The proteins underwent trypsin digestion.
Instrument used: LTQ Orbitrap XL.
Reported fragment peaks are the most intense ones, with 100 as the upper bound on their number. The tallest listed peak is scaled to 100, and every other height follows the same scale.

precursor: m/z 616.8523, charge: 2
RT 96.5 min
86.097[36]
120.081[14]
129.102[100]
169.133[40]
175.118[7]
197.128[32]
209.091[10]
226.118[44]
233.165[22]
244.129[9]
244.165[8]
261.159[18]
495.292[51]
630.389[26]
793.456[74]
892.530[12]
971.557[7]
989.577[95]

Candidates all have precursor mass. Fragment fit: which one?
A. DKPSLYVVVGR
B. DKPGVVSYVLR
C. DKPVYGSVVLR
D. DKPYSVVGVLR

Select C (DKPVYGSVVLR). Matches among the b and y ions: 5 for A, 5 for B, 7 for C and 5 for D.

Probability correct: 99%
Matched peaks: 175.118: y1 +R; 630.389: y6; 793.456: y7 +Y; 892.530: y8 +V; 989.577: y9 +P; 495.292: y9^2+; 244.129: b2 +DK; 971.557: y9-18; 226.118: b2-18; 169.133: int. PV-28; 197.128: int. PV; 86.097: immonium L/I